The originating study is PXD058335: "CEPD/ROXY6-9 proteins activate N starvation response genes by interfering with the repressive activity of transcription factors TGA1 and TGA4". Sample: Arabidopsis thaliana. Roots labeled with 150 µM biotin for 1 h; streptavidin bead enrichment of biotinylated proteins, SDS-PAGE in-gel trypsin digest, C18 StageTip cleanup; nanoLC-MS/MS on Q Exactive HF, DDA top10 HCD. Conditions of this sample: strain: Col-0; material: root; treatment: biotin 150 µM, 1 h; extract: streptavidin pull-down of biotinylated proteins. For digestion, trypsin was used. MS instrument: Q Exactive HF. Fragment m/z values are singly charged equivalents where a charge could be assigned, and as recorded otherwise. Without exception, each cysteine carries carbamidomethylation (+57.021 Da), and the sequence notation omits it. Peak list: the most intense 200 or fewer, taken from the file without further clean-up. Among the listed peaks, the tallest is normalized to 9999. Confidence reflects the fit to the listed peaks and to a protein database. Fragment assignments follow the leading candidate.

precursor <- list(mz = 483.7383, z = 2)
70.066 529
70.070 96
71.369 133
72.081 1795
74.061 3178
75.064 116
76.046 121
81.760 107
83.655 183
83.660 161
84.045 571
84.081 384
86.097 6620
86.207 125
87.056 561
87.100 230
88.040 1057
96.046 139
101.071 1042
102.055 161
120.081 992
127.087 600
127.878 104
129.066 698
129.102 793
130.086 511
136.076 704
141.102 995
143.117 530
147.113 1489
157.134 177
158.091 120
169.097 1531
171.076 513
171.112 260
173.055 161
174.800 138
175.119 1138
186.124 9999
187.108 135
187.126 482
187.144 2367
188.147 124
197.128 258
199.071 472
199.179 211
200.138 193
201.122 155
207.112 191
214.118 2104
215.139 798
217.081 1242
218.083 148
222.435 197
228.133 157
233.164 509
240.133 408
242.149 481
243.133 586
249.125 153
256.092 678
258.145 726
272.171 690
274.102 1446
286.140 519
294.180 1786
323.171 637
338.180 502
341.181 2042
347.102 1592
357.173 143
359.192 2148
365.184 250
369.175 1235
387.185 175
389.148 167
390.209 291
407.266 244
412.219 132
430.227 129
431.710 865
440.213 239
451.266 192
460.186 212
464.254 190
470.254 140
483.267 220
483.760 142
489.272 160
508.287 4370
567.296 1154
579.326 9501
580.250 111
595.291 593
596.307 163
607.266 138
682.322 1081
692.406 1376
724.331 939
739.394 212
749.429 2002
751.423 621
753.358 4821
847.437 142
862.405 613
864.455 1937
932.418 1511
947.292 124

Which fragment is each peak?
147.11 y1 +K
294.18 y2 +F
407.27 y3 +I
567.30 y4 +C
682.32 y5 +D
753.36 y6 +A
214.12 b2 +NV
129.10 y1-H2O
130.09 y1-NH3
87.06 a1
186.12 a2
286.14 VAD internal
347.10 ADC internal
389.15 DCI internal
460.19 ADCI internal
72.08 imm. V
84.08 imm. K-NH3
86.10 imm. L/I
88.04 imm. D
120.08 imm. F
87.10 imm. L/I isotope
187.13 a2 isotope

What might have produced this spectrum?
NVADCIFK
Conf.: 99%
Other possibilities: n/a

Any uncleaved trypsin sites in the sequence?
No missed cleavages.

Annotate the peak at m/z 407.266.
That's y3 at m/z 407.266, in other words the last 3 residues (IFK), charge 1+.

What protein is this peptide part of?
Pseudouridine kinase (PUKI, Q94AT3), residues 41 to 48 (other genes whose proteins hold it: 4).

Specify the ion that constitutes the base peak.
m/z 186.124 is labelled a2, which refers to the first 2 residues (NV), charge 1+, minus CO.